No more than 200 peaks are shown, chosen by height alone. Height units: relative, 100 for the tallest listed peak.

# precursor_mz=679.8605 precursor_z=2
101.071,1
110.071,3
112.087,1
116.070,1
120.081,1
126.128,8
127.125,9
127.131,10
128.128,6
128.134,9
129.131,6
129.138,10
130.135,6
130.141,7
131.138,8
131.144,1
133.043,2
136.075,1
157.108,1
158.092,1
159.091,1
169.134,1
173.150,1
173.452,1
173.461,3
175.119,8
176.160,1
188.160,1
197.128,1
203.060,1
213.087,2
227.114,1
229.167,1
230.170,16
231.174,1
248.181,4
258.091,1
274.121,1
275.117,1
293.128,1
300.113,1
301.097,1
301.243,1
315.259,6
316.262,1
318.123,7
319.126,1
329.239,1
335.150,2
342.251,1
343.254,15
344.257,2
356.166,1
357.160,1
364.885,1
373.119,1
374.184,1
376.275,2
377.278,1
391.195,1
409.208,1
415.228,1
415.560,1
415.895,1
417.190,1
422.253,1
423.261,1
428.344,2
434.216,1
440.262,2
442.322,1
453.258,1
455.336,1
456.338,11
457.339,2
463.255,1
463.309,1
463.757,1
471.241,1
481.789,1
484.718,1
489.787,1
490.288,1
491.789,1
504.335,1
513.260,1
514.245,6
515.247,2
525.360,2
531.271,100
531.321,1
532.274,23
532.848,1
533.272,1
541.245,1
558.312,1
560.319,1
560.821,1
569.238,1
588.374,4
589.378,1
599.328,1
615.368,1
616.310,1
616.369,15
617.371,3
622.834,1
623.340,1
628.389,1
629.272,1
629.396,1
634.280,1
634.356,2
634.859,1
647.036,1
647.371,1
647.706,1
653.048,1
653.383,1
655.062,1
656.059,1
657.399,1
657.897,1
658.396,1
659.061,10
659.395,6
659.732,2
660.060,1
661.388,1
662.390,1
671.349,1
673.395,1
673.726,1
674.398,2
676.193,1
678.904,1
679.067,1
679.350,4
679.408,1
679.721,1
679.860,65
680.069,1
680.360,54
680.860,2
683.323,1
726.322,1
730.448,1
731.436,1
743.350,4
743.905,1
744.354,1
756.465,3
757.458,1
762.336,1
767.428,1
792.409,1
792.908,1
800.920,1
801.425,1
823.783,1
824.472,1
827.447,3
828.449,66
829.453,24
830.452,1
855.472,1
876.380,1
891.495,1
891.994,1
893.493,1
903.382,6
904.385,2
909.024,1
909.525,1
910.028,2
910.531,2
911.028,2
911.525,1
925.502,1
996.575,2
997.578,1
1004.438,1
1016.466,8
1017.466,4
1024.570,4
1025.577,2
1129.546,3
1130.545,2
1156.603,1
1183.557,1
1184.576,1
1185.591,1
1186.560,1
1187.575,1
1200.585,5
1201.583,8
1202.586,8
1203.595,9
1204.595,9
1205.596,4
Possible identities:
1) [+229.1629]-LLC[+57.0215]PDPVC[+57.0215]R	0.99
Precursor mass error: +1.1 ppm; Intensity explained: 77%; Backbone bonds with an ion: 7 of 8; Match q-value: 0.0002
Fragment assignments: y4 531.271 | b5 828.449 | parent++ 679.860 | parent++ isotope 680.360 | b5 isotope 829.453 | y4 isotope 532.274 | cleaved tag 230.170 | b3 616.369 | b1 343.254 | b2 456.338 | reporter ion 127.131 | reporter ion 129.138 | reporter ion 128.134 | reporter ion 127.125 | reporter ion 126.128 | reporter ion 131.138 | y1 175.119 | y8 1016.466 | y2-NH3 318.123 | reporter ion 130.141 | a1 315.259 | reporter ion 129.131 | reporter ion 130.135 | y4-NH3 514.245 | reporter ion 128.128 | y7 903.382 | y6 743.350 | y8 isotope 1017.466 | a3 588.374 | b7 1024.570 | b3 isotope 617.371 | a7 996.575 | y7 isotope 904.385 | parent++ 2nd isotope 680.860 | b7 isotope 1025.577 | b2 isotope 457.339 | b1 isotope 344.257 | immonium C(cam) 133.043 | int. PD 213.087 | y2 335.150 | a2 428.344 | y4-NH3 isotope 515.247 | int. PV-CO 169.134 | cleaved tag isotope 231.174 | int. C[+57.0215]PD 373.119 | int. PVC[+57.0215] 357.160 | y6 isotope 744.354 | y5-NH3 629.272 | y1-NH3 158.092 | a7 isotope 997.578 | immonium R-NH3 112.087 | int. LC[+57.0215] 274.121 | b5 2nd isotope 830.452 | parent-NH3++ 671.349 | a3 isotope 589.378 | y2-NH3 isotope 319.126 | b6 925.502 | int. PDPV 409.208 | a1 isotope 316.262 | y3-NH3 417.190 | int. PV 197.128 | y6-NH3 726.322 | int. PDPVC[+57.0215] 569.238 | int. C[+57.0215]P 258.091 | y3 434.216 | y1-H2O 157.108 | y4-H2O 513.260 | reporter ion 131.144

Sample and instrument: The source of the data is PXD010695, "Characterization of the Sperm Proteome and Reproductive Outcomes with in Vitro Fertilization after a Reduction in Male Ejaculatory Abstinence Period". The sample was taken from Homo sapiens. Recorded for this sample: material: sperm from semen; clinical group: normal. For digestion, trypsin was used. Setup: Orbitrap Fusion, HCD.